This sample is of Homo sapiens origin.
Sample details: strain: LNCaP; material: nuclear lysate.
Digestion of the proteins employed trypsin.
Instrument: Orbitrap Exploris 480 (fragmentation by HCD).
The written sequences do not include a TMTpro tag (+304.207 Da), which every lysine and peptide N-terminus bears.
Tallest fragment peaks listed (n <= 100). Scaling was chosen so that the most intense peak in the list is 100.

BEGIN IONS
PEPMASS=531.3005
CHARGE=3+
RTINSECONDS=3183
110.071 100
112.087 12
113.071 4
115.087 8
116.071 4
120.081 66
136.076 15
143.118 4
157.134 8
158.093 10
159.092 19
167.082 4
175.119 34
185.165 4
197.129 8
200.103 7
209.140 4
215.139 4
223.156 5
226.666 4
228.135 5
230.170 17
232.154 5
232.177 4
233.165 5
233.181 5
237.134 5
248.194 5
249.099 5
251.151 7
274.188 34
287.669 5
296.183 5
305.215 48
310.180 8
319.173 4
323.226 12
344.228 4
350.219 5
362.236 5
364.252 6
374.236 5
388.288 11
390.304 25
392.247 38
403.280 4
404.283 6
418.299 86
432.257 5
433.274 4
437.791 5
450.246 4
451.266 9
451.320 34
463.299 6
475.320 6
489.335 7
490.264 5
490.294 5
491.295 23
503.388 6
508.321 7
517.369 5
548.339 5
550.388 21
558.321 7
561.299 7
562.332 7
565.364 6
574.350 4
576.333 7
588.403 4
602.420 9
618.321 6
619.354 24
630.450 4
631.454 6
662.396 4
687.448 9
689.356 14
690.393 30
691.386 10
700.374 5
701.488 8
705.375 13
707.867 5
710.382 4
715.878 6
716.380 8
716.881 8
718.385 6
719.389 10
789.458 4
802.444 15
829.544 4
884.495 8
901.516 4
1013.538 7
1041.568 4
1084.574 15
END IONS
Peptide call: WAEALREISGR
Chance of being right: 99%
Modified residues: only the fixed ones; Share of listed intensity explained: 19%; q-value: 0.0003; Protein: V-type proton ATPase catalytic subunit A (ATP6V1A, P38606); Protein's organism: Homo sapiens; Observed mass: 1590.880 Da
Ions assigned: 112.087 Imm-R-NH3, 158.093 y(1)-NH3, 159.092 Imm-W, 175.119 y(1), 305.215 tag ion, 319.173 y(3), 432.257 y(4), 451.266 y(8)++, 463.299 a(1), 491.295 b(1), 561.299 y(5), 562.332 b(2), 700.374 y(6)-NH3, 884.495 y(8)-NH3, 901.516 y(8), 1013.538 y(9)-NH3, 1084.574 y(10)-NH3